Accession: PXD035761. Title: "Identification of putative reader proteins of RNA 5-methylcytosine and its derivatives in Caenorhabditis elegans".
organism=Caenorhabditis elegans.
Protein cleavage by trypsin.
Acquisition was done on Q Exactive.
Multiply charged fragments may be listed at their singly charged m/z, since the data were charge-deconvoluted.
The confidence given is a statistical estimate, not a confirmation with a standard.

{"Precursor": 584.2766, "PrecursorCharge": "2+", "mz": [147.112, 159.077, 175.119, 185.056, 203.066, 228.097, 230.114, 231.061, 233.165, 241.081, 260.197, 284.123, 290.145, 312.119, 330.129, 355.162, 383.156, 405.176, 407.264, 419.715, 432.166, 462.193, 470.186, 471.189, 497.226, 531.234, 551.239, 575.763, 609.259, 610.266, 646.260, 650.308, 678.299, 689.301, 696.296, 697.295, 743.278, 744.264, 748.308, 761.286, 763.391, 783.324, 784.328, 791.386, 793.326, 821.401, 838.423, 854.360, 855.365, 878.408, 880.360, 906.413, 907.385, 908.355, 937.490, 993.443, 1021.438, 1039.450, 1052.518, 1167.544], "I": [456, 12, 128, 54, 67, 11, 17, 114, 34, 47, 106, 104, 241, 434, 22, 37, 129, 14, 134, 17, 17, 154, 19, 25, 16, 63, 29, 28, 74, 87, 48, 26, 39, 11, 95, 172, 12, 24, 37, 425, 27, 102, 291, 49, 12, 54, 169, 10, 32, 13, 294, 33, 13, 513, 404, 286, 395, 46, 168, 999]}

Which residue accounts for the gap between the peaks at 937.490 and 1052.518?
A difference of 115.028 is observed; it matches aspartate (D), residue mass 115.027.

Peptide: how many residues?
The peptide has 9 residues.

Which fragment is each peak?
y1 = 147.112; y2 = 260.197; y3 = 407.264; y6 = 838.423; y6++ = 419.715; y7 = 937.490; y8 = 1052.518; b2 = 231.061; b3 = 330.129; b5 = 646.260; b6 = 761.286; b7 = 908.355; b8 = 1021.438; y6-NH3 = 821.401; b3-H2O = 312.119; b6-H2O = 743.278; b6-NH3 = 744.264; a2 = 203.066; a7 = 880.360; a8 = 993.443; p-NH3++ = 575.763; p = 1167.544; internal C[+57.0215]RD = 432.166; internal DVC[+57.0215]R = 531.234

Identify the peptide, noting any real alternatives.
DDVC[+57.0215]RDFLK (confidence 99%)

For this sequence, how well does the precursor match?
The expected m/z is 584.2768, making the error -0.3 ppm.

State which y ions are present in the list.
y1, y2, y3, y6, y7 and y8.